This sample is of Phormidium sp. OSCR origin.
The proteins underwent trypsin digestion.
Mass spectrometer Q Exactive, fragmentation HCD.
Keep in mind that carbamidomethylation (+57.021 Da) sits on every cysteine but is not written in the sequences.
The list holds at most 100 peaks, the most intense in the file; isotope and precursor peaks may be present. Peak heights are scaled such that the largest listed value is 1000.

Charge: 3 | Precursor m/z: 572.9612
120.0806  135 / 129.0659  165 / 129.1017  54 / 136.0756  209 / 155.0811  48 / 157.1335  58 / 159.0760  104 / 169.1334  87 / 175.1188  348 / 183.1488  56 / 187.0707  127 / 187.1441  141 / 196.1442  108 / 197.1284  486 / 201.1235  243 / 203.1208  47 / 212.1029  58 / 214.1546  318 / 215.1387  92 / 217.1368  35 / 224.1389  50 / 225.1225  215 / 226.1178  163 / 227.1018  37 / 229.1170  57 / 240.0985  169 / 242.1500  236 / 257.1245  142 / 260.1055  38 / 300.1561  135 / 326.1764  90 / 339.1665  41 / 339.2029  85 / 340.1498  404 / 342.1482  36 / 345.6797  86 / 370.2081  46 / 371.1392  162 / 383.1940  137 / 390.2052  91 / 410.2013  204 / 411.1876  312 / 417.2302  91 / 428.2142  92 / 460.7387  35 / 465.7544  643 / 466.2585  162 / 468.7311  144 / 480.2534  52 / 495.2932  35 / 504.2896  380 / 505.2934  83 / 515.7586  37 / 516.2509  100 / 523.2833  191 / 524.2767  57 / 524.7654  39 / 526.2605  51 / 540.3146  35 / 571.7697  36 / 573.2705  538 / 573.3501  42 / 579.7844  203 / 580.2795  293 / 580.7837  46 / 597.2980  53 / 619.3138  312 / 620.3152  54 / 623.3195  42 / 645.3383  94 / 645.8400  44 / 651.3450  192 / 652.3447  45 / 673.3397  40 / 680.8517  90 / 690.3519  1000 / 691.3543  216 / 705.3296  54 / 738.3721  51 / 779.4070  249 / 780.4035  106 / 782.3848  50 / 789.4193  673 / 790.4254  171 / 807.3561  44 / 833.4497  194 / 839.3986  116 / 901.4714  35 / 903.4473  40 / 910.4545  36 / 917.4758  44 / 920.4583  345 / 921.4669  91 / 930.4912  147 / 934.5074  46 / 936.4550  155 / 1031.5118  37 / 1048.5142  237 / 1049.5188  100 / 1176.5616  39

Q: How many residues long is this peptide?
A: 15 amino acid residues.

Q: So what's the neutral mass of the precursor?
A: By the relation M = (m/z − 1.00728) × 3, M is 1715.862 Da.

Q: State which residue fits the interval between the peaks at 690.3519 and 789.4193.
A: Gap: 99.0674 | Match: valine (V) | Residue mass: 99.0684

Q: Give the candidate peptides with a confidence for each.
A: QLDALQQMVADSNKR (0.99)

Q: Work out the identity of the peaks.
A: 159.08: internal DA-CO; 175.12: y1+; 187.07: internal DA; 201.12: internal LD-CO; 214.15: a2+; 224.14: b2-H2O+; 225.12: b2-NH3+; 229.12: internal LD; 242.15: b2+; 257.12: internal QQ; 260.11: internal QM; 300.16: internal LDA; 339.17: b3-H2O+; 340.15: b3-NH3+; 345.68: y6++; 370.21: internal LQQ; 410.20: b4-H2O+; 411.19: b4-NH3+; 428.21: b4+; 460.74: y8++; 504.29: y4+; 505.29: y4+ 13C; 515.76: y9-H2O++; 516.25: y9-NH3++; 523.28: b5-H2O+; 524.28: b5-NH3+; 524.77: y9++; 579.78: y10-H2O++; 580.28: y10-NH3++; 580.78: y10-NH3++ 13C; 619.31: y5+; 620.32: y5+ 13C; 645.34: y11++; 645.84: y11++ 13C; 651.35: b6-H2O+; 652.34: b6-H2O+ 13C; 680.85: y12++; 690.35: y6+; 691.35: y6+ 13C; 738.37: y13++; 779.41: b7-H2O+; 780.40: b7-H2O+ 13C; 789.42: y7+; 790.43: y7+ 13C; 910.45: b8-H2O+; 920.46: y8+; 921.47: y8+ 13C; 1048.51: y9+; 1049.52: y9+ 13C

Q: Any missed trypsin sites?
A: Yes, 1; the enzyme did not cut after K14.